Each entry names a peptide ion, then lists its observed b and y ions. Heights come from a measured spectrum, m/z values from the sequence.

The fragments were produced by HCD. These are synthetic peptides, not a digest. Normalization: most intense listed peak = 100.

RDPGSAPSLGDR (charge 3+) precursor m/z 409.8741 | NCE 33
547.283 [100] [y5]
644.336 [64] [y6]
175.119 [63] [y1]
513.242 [59] [b5]
272.135 [47] [b2]
584.279 [45] [b6]
460.251 [39] [y4]
347.167 [30] [y3]
322.672 [25] [y6++]
426.210 [21] [b4]
768.363 [3] [b8]
715.373 [2] [y7]
369.188 [2] [b3]

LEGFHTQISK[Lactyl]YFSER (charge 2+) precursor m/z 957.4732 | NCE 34
1330.664 [100] [y10]
988.473 [66] [y7]
1229.616 [58] [y9]
1101.557 [45] [y8]
1467.723 [23] [y11]
175.119 [23] [y1]
734.365 [21] [y11++]
584.283 [19] [b5]
300.155 [19] [b3]
701.325 [16] [y5]
813.389 [15] [b7]
243.134 [14] [b2]
901.441 [14] [y6]
538.262 [12] [y4]
685.330 [11] [b6]
391.194 [10] [y3]
836.410 [10] [y13++]
926.473 [8] [b8]
1213.621 [7] [b10]
1671.812 [5] [y13]
900.931 [4] [y14++]
304.162 [3] [y2]
1376.684 [3] [b11]
447.224 [2] [b4]
1013.505 [2] [b9]
1614.791 [1] [y12]
807.899 [1] [y12++]
1523.753 [1] [b12]
1739.828 [1] [b14]
805.896 [1] [b13++]

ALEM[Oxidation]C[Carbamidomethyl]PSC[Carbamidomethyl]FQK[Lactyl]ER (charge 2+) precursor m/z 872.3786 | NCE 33
175.119 [100] [y1]
185.128 [88] [b2]
314.171 [75] [b3]
504.278 [62] [y3]
779.405 [62] [y5]
632.336 [45] [y4]
461.206 [34] [b4]
304.162 [32] [y2]

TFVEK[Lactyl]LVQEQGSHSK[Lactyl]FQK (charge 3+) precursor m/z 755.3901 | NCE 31
249.123 [100] [b2]
794.410 [37] [y13++]
1008.523 [29] [y16++]
147.113 [29] [y1]
688.334 [22] [y11++]
894.468 [21] [y14++]
348.192 [21] [b3]
958.989 [21] [y15++]
737.868 [21] [y12++]
1375.660 [15] [y11]
1247.601 [14] [y10]
990.500 [13] [y8]
422.240 [11] [y3]
1474.729 [10] [y12]
275.171 [9] [y2]
709.388 [9] [y5]
933.479 [7] [y7]
624.304 [5] [y10++]
1118.559 [4] [y9]
790.435 [3] [b6]
559.783 [3] [y9++]
846.447 [3] [y6]
477.234 [3] [b4]
622.356 [3] [y4]
423.727 [2] [y6++]
445.255 [2] [b7++]
1082.058 [2] [y17++]
666.346 [1] [b11++]
495.754 [1] [y8++]
1274.663 [1] [b10]
778.391 [1] [b13++]

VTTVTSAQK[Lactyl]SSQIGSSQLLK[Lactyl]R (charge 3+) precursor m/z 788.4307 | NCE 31
788.415 [100] [b8]
960.547 [3] [y8]
175.119 [2] [y1]
1073.631 [1] [y9]
201.123 [1] [b2]
601.403 [1] [y4]
488.319 [1] [y3]
903.526 [1] [y7]
375.235 [1] [y2]
816.494 [1] [y6]
302.171 [1] [b3]
401.239 [1] [b4]
988.531 [1] [b9]
1201.690 [1] [y10]
1075.563 [1] [b10]
494.769 [1] [b9++]
1375.754 [1] [y12]
729.462 [1] [y5]
1288.722 [1] [y11]
660.356 [1] [b7]
1703.929 [1] [y14]
938.487 [1] [b18++]
1031.561 [1] [y18++]
852.468 [1] [y14++]
774.399 [1] [b15++]
502.287 [1] [b5]
702.372 [1] [b13++]
408.751 [1] [y6++]
244.663 [1] [y3++]

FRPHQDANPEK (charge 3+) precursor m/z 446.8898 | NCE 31
483.731 [100] [b8++]
538.288 [43] [b4]
147.113 [39] [y1]
391.191 [32] [b6++]
373.208 [26] [y3]
966.454 [22] [b8]
426.709 [21] [b7++]
673.315 [17] [y6]
333.677 [16] [b5++]
269.648 [16] [b4++]
532.257 [15] [b9++]
304.177 [14] [b2]
801.374 [9] [y7]
558.288 [7] [y5]
596.778 [7] [b10++]
852.411 [6] [b7]
487.251 [5] [y4]
781.374 [4] [b6]
276.155 [4] [y2]
244.129 [2] [y4++]
518.246 [2] [y9++]
187.108 [2] [y3++]
666.347 [1] [b5]
596.297 [1] [y10++]